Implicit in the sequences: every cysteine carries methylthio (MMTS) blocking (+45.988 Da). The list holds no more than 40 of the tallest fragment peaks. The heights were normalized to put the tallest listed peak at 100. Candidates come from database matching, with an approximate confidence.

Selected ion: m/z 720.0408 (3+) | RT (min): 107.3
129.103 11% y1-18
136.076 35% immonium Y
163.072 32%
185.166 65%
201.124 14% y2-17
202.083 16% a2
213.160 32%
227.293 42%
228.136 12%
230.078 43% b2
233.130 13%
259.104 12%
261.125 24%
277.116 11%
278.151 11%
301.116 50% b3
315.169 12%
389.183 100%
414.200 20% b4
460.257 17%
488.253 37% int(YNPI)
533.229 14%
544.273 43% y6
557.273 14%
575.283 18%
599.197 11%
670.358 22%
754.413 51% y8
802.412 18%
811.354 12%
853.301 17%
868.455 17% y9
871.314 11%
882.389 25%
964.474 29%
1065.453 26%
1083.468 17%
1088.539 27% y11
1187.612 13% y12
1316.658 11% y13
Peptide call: DNAIITTLEVGYNPIGPDGAK
Confidence: 90%
Chemical formula: C95H152N24O33 | Monoisotopic mass: 2157.0954 Da | Mass error: +2.4 ppm | Bonds covered: 9 of 20 | Measured neutral mass: 2157.101 Da

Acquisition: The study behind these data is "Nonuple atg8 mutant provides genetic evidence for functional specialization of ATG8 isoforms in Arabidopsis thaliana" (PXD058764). The sample derives from Arabidopsis thaliana. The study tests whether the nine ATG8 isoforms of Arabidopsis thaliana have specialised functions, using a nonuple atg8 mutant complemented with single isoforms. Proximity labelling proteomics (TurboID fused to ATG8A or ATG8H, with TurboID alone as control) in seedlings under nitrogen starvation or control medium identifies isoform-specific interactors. Sample conditions: strain: Col-0; material: seedlings, 7-day-old; extract: streptavidin pull-down of biotinylated proteins, on-bead trypsin digest. enzyme=trypsin. Fragmentation: HCD; instrument: Orbitrap Exploris 480.